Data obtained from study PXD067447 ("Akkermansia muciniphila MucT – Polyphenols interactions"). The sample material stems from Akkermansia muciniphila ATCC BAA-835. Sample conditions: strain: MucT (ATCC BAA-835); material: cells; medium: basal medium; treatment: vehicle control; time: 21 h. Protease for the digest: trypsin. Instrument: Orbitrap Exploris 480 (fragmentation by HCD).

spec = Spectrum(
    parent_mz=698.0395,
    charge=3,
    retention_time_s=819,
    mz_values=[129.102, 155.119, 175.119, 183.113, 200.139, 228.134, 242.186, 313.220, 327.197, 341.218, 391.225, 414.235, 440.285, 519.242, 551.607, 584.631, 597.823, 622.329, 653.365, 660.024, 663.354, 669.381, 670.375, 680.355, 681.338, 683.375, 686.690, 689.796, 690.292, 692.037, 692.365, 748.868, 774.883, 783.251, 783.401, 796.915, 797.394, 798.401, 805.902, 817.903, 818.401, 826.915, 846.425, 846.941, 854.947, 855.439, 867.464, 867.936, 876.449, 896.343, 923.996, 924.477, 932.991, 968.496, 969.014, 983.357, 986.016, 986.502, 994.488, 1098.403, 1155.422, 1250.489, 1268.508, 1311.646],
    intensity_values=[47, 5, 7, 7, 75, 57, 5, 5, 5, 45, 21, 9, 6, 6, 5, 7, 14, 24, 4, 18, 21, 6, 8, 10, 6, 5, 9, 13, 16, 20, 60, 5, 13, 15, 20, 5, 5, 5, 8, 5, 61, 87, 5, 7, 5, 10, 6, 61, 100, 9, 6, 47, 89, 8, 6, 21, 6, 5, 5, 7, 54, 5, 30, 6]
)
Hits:
#1 NLLVSGANERQEQPRQPR	confident
Modified residues: none
Molecular formula: C86H146N32O29
Monoisotopic mass: 2091.0933 Da
Precursor mass error: +1.6 ppm
Matched intensity: 67%
Bond coverage: 10 of 17
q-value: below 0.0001
Protein: RNP-1 like RNA-binding protein (Amuc_0967, B2UQR4)
Protein positions: 169-186
Organism: Akkermansia muciniphila
Observed mass: 2091.097 Da
Stretches of unproven order: G6-E9, R10-E12, P14-R15, Q16-P17
Peaks accounted for:
175.12	y1
200.14	a2
228.13	b2
313.22	a3
327.20	y5^2+
341.22	b3
391.23	y6^2+
440.29	b4
584.63	y15^3+
597.82	y9^2+
622.33	y16^3+
660.02	y17^3+
692.04	prec-H2O^3+
692.37	prec-NH3^3+
774.88	y13-NH3^2+
783.40	y13^2+
817.90	y14-H2O^2+
818.40	y14-NH3^2+
826.92	y14^2+
846.94	b15^2+
867.94	y15-NH3^2+
876.45	y15^2+
924.48	y16-NH3^2+
932.99	y16^2+